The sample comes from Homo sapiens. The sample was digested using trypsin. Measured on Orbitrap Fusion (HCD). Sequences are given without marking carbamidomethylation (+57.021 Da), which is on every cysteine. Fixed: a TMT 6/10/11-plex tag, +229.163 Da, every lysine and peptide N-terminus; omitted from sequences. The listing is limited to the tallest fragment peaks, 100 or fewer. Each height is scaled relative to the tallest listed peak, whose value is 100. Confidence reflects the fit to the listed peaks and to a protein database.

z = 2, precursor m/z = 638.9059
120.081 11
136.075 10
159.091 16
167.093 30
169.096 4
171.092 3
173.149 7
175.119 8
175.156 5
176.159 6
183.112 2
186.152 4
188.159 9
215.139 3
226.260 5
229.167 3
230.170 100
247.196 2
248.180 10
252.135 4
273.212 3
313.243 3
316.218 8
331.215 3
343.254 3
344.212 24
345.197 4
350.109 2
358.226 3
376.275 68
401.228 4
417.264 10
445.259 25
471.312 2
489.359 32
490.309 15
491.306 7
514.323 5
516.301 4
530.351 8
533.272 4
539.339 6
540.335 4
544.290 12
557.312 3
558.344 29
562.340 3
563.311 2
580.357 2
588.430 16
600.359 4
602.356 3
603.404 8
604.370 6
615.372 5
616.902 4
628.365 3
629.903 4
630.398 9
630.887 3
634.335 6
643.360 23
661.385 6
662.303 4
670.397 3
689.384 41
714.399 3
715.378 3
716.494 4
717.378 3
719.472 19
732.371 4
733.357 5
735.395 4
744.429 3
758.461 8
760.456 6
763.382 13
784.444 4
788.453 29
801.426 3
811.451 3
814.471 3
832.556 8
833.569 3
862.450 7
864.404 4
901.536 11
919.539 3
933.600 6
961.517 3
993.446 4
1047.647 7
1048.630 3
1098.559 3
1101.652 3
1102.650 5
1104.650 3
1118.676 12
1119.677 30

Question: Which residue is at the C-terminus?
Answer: That is lysine (K).

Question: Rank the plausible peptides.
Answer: NTLMVIK - high

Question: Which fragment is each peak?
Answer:
mz,ion
230.170,cleaved tag
316.218,a1
344.212,b1
376.275,y1
417.264,a2
445.259,b2
489.359,y2
530.351,a3
540.335,b3-H2O
558.344,b3
588.430,y3
629.903,precursor-H2O++
630.398,precursor-NH3++
661.385,a4
689.384,b4
719.472,y4
760.456,a5
788.453,b5
832.556,y5
901.536,b6
933.600,y6